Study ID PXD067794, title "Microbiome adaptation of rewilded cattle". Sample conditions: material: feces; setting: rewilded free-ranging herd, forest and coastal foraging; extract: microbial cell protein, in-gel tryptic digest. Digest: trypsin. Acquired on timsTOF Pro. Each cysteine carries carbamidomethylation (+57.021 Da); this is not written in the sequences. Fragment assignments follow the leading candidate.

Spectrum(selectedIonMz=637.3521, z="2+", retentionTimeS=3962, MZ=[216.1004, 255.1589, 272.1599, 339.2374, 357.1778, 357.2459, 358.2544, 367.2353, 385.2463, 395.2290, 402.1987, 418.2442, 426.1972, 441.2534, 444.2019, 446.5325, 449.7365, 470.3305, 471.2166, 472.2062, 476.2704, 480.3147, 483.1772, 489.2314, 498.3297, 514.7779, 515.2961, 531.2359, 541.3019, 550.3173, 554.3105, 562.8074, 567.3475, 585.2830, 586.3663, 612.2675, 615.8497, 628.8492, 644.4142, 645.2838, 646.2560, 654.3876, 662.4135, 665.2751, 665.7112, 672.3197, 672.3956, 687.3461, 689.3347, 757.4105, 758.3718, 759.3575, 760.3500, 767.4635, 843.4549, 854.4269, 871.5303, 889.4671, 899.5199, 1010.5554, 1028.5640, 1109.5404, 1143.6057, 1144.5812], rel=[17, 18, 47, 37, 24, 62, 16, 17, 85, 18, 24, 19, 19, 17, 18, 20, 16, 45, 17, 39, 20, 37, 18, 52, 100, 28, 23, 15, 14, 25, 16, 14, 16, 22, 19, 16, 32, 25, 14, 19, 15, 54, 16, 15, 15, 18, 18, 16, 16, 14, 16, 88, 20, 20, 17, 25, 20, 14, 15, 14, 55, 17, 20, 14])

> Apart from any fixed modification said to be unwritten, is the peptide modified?
Nope.

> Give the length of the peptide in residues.
Peptide length = 12 residues.

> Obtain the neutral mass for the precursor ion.
Take the m/z, subtract 1.00728, multiply what remains by 2, and you get 1272.690 Da.

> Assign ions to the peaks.
y4 = 489.2314; y8 = 889.4671; b3 = 272.1599; b4 = 385.2463; b5 = 498.3297; b7 = 672.3956; b9 = 899.5199; b10 = 1028.5640; y3-H2O = 357.1778; y4-H2O = 471.2166; y4-NH3 = 472.2062; y5-NH3 = 585.2830; y6-NH3 = 672.3197; y7-H2O = 758.3718; y7-NH3 = 759.3575; y11-NH3 = 1143.6057; b4-H2O = 367.2353; b5-H2O = 480.3147; b6-H2O = 567.3475; b7-H2O = 654.3876; b8-H2O = 767.4635; b10-H2O = 1010.5554; a9 = 871.5303; precursor-NH3++ = 628.8492; int SSLN = 402.1987

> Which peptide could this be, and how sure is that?
IGTIISSLNENL, probability 99%

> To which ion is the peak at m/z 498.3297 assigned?
m/z 498.3297 is labelled b5, which refers to the first 5 residues (IGTII), charge 1+.

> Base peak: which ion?
m/z 498.3297 is b5: the first 5 residues (IGTII), charge 1+.